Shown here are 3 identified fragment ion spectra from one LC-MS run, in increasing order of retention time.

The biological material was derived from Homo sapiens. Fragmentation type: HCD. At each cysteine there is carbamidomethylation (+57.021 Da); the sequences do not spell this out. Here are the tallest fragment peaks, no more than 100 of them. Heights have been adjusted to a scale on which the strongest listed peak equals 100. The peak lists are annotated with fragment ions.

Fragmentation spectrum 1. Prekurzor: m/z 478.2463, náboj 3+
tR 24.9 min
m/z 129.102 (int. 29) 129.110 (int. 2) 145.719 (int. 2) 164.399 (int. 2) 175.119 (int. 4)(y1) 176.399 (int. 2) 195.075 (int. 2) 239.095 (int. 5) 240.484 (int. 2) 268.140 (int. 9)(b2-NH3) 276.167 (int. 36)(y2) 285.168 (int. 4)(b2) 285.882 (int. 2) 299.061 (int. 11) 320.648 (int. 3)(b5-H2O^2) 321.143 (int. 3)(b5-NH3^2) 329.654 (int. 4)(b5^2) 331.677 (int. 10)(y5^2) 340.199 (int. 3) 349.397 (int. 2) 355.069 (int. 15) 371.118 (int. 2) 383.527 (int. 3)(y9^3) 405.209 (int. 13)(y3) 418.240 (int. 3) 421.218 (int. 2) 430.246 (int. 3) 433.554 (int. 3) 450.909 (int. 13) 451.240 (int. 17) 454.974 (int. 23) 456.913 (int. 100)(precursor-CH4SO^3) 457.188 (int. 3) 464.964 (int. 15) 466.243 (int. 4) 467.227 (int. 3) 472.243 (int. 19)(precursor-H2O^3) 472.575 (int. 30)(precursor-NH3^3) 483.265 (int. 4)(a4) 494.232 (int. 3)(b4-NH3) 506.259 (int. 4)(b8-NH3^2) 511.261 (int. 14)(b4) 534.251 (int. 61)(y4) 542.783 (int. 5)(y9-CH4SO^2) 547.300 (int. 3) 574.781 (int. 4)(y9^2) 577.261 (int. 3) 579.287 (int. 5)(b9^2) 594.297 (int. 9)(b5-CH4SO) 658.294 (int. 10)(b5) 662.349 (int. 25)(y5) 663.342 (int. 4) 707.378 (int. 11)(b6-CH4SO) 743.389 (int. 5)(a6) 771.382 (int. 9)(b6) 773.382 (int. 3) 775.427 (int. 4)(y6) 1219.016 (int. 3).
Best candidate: QRPEM(+15.99)LKEETR, 0.99
Error: +2.1 ppm
Protein: CUE domain-containing protein 2 (CUEDC2, Q9H467)
Taxon: Homo sapiens
Neutral mass: 1431.717 Da

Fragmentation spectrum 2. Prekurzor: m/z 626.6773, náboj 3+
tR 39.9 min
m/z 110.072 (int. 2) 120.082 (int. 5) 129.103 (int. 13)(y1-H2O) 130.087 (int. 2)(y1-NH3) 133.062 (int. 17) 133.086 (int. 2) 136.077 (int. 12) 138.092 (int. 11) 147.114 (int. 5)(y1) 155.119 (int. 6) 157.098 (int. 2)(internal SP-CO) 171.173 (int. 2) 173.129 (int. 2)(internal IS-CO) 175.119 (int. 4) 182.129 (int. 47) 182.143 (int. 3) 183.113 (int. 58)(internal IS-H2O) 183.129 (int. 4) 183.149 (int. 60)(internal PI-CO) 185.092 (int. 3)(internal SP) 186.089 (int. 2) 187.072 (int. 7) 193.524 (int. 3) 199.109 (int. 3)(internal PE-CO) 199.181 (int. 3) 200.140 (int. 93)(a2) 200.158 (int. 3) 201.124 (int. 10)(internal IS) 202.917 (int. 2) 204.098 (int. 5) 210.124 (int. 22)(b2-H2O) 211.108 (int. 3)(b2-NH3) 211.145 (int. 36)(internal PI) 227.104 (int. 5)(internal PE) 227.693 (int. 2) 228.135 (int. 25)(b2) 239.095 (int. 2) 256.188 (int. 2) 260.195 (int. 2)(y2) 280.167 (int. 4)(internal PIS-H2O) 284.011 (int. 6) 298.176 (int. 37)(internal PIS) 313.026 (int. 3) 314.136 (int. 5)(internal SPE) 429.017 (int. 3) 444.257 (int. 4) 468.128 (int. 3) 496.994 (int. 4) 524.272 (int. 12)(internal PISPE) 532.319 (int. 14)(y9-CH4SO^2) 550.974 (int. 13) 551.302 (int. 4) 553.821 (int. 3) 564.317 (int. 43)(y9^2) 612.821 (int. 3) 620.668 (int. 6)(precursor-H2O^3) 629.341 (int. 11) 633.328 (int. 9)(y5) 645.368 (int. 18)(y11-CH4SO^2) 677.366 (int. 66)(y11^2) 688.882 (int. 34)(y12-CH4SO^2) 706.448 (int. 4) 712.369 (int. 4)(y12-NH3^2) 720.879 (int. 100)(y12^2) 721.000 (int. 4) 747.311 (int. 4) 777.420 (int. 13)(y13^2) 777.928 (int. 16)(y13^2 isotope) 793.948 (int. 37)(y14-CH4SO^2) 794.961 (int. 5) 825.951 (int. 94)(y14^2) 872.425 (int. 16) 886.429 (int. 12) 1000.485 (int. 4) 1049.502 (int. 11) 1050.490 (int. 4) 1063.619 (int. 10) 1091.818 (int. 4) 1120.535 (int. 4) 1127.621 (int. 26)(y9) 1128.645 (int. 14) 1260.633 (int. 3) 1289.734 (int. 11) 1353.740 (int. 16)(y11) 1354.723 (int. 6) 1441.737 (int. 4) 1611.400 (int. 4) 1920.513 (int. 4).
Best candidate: QVPISPEPLQRPEM(+15.99)LK, 0.99
Error: +1.1 ppm
Protein: CUE domain-containing protein 2 (CUEDC2, Q9H467)
Taxon: Homo sapiens
Neutral mass: 1877.010 Da

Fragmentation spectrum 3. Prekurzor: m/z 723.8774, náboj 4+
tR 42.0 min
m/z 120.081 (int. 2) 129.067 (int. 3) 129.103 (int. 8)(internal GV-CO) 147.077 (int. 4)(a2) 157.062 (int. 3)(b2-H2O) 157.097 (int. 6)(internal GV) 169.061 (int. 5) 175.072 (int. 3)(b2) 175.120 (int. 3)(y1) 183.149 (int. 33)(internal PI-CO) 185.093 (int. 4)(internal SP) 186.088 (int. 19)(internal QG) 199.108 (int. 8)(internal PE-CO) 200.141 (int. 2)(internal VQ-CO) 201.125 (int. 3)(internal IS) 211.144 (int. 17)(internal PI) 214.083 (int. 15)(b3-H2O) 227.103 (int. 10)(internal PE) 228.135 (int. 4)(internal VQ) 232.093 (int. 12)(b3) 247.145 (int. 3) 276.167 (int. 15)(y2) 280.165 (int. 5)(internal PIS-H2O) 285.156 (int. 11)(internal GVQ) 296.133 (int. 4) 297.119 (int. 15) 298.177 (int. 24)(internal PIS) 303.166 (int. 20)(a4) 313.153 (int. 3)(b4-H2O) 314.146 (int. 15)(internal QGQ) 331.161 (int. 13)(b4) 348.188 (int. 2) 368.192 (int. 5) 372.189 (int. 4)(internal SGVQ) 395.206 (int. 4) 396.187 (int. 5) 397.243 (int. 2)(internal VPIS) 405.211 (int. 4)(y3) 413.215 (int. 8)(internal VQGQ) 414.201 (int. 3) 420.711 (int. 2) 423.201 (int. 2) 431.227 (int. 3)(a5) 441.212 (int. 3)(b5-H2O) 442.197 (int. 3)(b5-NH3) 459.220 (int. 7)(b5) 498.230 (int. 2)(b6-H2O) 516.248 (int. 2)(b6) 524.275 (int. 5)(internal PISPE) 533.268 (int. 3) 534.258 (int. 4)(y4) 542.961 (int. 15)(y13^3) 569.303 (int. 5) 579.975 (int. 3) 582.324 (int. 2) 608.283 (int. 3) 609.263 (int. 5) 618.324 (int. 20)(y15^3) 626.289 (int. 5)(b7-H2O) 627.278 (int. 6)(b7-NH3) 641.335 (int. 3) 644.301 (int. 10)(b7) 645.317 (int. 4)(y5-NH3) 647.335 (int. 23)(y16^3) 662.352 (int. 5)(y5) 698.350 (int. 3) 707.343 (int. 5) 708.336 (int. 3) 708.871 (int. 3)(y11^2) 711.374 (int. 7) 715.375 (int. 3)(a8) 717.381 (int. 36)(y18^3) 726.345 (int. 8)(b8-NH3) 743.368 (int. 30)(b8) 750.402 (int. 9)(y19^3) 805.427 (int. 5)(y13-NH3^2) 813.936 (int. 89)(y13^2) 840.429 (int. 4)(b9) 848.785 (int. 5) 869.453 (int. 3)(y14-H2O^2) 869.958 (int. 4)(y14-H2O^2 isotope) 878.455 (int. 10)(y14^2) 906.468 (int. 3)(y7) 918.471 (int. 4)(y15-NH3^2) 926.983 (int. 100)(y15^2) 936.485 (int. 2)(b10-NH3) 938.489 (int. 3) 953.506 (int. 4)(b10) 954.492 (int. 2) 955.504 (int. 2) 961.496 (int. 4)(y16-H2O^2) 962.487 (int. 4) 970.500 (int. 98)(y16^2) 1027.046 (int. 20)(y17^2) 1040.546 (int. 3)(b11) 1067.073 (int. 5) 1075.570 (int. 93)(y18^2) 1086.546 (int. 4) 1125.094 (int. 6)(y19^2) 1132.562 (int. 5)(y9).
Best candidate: SSGVQGQVPISPEPLQRPEMLKEETR, 0.99
Error: -0.2 ppm
Protein: CUE domain-containing protein 2 (CUEDC2, Q9H467)
Taxon: Homo sapiens
Neutral mass: 2891.480 Da